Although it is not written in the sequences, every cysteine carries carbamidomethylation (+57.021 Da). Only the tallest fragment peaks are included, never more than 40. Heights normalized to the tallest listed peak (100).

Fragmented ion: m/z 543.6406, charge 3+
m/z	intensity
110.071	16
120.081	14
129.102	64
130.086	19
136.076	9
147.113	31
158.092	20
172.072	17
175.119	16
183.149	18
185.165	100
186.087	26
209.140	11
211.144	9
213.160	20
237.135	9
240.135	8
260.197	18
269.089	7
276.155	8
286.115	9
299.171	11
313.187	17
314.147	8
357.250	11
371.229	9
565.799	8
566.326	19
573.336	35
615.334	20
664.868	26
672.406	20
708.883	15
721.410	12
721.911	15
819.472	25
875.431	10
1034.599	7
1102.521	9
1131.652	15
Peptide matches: {"LVGNNPSKFVGQQLK": 0.99}
Chemical formula: C73H121N21O21
Monoisotopic mass: 1627.9046 Da
Error: -2.8 ppm
Backbone bonds with an ion: 8 of 14
Measured neutral mass: 1627.900 Da
Order not shown by the fragments: L1-V2, G3-N5, S7-K8, G11-Q13
Ions assigned:
120.081 → imm F
129.102 → y1-18
130.086 → y1-17
147.113 → y1
158.092 → int. GQ-28
172.072 → int. GN
185.165 → a2
186.087 → int. GQ
213.160 → b2
260.197 → y2
286.115 → int. GNN
313.187 → int. PSK
314.147 → int. GQQ
371.229 → y3-17
566.326 → y10^2+
573.336 → y5
672.406 → y6
708.883 → y13^2+
819.472 → y7
1034.599 → y9
1131.652 → y10

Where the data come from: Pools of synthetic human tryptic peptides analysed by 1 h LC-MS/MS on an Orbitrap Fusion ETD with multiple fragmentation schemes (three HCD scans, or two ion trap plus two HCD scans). Recorded for this sample: run type: standard. Peptides were fragmented with HCD. The sample consists of synthetic peptides.